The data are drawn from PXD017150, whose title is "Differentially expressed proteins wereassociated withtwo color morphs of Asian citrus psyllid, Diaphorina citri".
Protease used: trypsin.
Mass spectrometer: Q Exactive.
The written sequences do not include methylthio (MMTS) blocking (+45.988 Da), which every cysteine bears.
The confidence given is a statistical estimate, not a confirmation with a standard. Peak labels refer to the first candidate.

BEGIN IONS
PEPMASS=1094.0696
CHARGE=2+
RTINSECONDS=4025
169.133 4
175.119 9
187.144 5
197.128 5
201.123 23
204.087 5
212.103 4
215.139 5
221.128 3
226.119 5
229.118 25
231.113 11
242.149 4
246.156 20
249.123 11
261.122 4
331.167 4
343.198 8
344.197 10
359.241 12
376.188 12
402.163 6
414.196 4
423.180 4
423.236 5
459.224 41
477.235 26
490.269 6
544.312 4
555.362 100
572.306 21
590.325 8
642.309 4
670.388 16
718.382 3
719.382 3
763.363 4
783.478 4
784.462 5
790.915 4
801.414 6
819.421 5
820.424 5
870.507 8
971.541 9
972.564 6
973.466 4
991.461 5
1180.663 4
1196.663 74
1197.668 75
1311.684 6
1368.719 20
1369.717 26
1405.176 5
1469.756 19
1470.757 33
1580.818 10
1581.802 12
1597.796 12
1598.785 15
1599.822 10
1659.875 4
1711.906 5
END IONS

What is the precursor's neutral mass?
Multiplying (m/z − 1.00728) by 2 gives a neutral mass of 2186.125 Da.

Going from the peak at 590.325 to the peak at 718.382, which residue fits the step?
Taking the difference yields 128.057, in agreement with glutamine (Q), residue mass 128.059.

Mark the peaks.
[(175.119, "y1"), (246.156, "y2"), (359.241, "y3"), (555.362, "y5"), (670.388, "y6"), (783.478, "y7"), (870.507, "y8"), (971.541, "y9"), (1196.663, "y11"), (1311.684, "y12"), (1368.719, "y13"), (1469.756, "y14"), (1597.796, "y15"), (229.118, "b2"), (376.188, "b3"), (477.235, "b4"), (590.325, "b5"), (718.382, "b6"), (819.421, "b7"), (991.461, "b9"), (1580.818, "y15-NH3"), (790.915, "y15-NH3²⁺"), (459.224, "b4-H2O"), (572.306, "b5-H2O"), (801.414, "b7-H2O"), (973.466, "b9-H2O"), (201.123, "a2"), (169.133, "internal PV-CO"), (187.144, "internal TL-CO"), (197.128, "internal PV"), (215.139, "internal TL"), (221.128, "internal FT-CO"), (226.119, "internal PQ"), (231.113, "internal FT-H2O"), (242.149, "internal LQ"), (249.123, "internal FT"), (343.198, "internal TLQ"), (402.163, "internal QTGD"), (414.196, "internal PQTS"), (490.269, "internal FTLQ"), (642.309, "internal PQTSID"), (1197.668, "y11 M+1"), (1369.717, "y13 M+1"), (1470.757, "y14 M+1"), (1598.785, "y15 M+1")]

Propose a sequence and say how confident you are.
DIFTLQTGDPQTSIDPVIAR
Confidence: 99%

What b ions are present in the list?
b2, b3, b4, b5, b6, b7 and b9.

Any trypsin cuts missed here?
There are none.

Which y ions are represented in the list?
y1, y2, y3, y5, y6, y7, y8, y9, y11, y12, y13, y14 and y15.

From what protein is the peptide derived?
Uncharacterized protein LOC103515247 (LOC103515247, A0A3Q0J5N6), residues 622 to 641.